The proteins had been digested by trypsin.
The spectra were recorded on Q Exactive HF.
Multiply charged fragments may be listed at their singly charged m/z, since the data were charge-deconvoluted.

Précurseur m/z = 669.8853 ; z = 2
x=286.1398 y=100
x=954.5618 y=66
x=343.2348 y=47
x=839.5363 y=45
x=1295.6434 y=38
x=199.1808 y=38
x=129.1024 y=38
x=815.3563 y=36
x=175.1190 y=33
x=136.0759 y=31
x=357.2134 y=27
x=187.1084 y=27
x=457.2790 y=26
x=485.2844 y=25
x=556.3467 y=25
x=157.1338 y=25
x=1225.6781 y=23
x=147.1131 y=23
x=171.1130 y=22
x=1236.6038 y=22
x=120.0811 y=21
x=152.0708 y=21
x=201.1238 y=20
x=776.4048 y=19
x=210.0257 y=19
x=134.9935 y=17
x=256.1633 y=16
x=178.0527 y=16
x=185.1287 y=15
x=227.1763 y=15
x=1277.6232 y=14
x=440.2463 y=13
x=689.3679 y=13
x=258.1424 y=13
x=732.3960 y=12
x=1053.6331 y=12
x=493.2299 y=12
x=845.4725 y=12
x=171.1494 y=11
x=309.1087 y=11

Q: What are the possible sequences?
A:
  IGDVDGLIVNPVK (confidence 99%)

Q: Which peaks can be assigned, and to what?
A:
129.1024  y(1)-H2O
147.1131  y(1)
171.1130  b(2)
199.1808  int. LI-CO
227.1763  int. LI
258.1424  a(3)
286.1398  b(3)
343.2348  y(3)
440.2463  y(4)-NH3
457.2790  y(4)
556.3467  y(5)
839.5363  y(8)
954.5618  y(9)
1053.6331  y(10)
1225.6781  y(12)

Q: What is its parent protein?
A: Ribonuclease P/MRP protein subunit POP5 (POP5, P28005, Saccharomyces cerevisiae), residues 106 to 118.

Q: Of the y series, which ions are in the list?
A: y1, y3, y4, y5, y8, y9, y10 and y12.

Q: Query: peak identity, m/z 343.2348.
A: At m/z 343.2348: y(3), corresponding to the last 3 residues (PVK), charge 1+.

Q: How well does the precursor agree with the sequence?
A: Expected m/z 669.8850; deviation +0.4 ppm.